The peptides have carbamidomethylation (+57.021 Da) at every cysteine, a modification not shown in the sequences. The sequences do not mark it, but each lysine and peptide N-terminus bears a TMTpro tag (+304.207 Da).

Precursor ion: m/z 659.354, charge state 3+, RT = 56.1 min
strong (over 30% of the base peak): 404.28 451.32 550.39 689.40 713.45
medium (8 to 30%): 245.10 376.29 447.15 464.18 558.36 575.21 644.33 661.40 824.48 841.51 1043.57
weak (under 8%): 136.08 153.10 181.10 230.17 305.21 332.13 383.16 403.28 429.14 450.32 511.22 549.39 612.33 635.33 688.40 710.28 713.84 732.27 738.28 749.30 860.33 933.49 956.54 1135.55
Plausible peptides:
  VPGMPM[Oxidation]SDQYVK (99%)
Modifications: oxidation on M6
Chemical formula: C75[13C]14H144N16[15N]4O25S2
Theoretical neutral mass: 1975.0404 Da
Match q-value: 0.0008
Protein: AP-3 complex subunit delta-1 (Ap3d1, O54774)
Protein positions: 715-726
Taxon: Mus musculus
Residues the ladder does not order: P2-G3, P5-M6
Interpreted peaks: immonium Y = 136.08 | internal PM[Oxidation] = 245.10 | tag ion = 305.21 | internal PM[Oxidation]S = 332.13 | a_1 = 376.29 | b_1 = 404.28 | internal PM[Oxidation]SD = 447.15 | y_1 = 451.32 | y_2 = 550.39 | b_3 = 558.36 | internal PM[Oxidation]SDQ = 575.21 | y_8-CH4SO++ = 612.33 | y_8-H2O++ = 635.33 | y_8++ = 644.33 | a_4 = 661.40 | b_4 = 689.40 | y_3 = 713.45 | internal PM[Oxidation]SDQY = 738.28 | y_4-NH3 = 824.48 | y_4 = 841.51 | b_6 = 933.49 | y_5 = 956.54 | y_6 = 1043.57 | b_8 = 1135.55

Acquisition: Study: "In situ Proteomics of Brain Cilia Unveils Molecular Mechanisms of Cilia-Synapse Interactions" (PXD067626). Organism(s): Mus musculus. Conditions of this sample: extract: streptavidin-enriched biotinylated proteins; fraction: fraction 8. The proteins underwent trypsin digestion. How were the ions fragmented? By HCD.